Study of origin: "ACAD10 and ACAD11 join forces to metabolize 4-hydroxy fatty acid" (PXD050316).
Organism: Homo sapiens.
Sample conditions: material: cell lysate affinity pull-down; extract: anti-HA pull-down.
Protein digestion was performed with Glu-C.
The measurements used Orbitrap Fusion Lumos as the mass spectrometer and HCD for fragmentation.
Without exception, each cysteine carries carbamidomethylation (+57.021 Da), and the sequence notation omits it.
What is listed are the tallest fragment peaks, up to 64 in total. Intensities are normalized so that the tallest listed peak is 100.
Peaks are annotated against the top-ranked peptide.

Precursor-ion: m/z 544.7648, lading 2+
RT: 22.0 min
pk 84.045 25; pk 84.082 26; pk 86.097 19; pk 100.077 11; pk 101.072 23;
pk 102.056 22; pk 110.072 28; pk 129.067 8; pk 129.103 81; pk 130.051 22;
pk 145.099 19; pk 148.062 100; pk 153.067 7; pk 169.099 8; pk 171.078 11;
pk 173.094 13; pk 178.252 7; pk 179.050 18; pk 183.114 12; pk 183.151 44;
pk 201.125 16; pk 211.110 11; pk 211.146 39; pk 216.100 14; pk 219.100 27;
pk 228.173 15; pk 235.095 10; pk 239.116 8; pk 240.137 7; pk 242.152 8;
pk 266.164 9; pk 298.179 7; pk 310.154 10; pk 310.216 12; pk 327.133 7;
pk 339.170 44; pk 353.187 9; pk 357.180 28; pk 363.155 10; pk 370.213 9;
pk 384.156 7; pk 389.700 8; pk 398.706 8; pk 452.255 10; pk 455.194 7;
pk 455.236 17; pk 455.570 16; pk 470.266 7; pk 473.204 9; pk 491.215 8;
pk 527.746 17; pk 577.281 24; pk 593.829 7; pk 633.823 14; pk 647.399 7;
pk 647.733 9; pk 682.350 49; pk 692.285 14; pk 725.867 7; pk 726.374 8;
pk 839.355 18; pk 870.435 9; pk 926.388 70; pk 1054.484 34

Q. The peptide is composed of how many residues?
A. The peptide has 10 residues.

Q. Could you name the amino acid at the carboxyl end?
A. Glutamate, written E.

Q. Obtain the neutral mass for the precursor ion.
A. 1087.515 Da, found by subtracting 1.00728 from the m/z and multiplying the difference by 2.

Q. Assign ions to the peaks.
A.
mz,ion
148.062,y1+ +E
219.100,y2+ +A
363.155,y4+ +SG
491.215,y5+ +Q
357.180,b3+ +EVQ
470.266,b4+ +L
870.435,b8+
130.051,y1-H2O+
473.204,y5-H2O+
211.110,b2-H2O+
339.170,b3-H2O+
452.255,b4-H2O+
102.056,a1+
201.125,a2+
216.100,SGA internal
370.213,QLQ internal
84.045,imm E-H2O
86.097,imm L/I
101.072,imm Q

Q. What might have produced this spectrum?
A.
* EVQLQQSGAE, probability 0.99

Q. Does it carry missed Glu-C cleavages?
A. Cleavage did not occur after E1; the total is 1.

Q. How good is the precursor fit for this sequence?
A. Theoretical m/z 544.7646; mass error +0.4 ppm.

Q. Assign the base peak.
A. It is y1+ at m/z 148.062: the last residue (E), charge 1+.

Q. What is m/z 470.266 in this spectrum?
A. That's b4+ at m/z 470.266, in other words the first 4 residues (EVQL), charge 1+.